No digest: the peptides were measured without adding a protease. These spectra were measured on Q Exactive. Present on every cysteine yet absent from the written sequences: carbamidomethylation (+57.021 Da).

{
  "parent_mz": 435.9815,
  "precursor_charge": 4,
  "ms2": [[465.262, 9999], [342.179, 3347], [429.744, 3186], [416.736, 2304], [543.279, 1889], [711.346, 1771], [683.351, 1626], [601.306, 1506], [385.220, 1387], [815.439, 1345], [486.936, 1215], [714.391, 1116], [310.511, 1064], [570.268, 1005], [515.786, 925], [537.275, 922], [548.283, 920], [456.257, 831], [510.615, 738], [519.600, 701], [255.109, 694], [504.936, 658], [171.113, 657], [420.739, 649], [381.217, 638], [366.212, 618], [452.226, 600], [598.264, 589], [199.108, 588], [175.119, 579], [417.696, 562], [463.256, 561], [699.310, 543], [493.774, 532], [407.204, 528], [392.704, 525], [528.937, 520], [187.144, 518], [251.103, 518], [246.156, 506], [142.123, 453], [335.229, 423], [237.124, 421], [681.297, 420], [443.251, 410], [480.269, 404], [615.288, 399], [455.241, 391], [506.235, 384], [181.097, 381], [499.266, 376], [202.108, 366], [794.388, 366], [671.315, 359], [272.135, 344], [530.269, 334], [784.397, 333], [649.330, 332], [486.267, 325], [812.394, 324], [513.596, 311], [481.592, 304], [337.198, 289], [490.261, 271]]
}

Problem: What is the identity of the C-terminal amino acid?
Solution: Alanine, written A.

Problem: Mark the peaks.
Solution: {"y2": 246.16, "y6²⁺": 366.21, "y7²⁺": 416.74, "y8²⁺": 465.26, "y8³⁺": 310.51, "y9²⁺": 515.79, "y12³⁺": 504.94, "y13³⁺": 543.28, "b3": 385.22, "b4": 548.28, "b5": 711.35, "b6": 812.39, "y5-NH3": 601.31, "y6-NH3": 714.39, "y7-NH3": 815.44, "y8-H2O²⁺": 456.26, "b4-H2O": 530.27, "b6-H2O": 794.39, "a5": 683.35, "a6": 784.40, "int(TP-CO)": 171.11, "int(TP-H2O)": 181.10, "int(TP)": 199.11, "int(DR)": 272.14, "int(ISRE)": 486.27, "int(DRYY)": 598.26}

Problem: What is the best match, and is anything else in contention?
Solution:
1. LDRYYTPTISRERA | 99%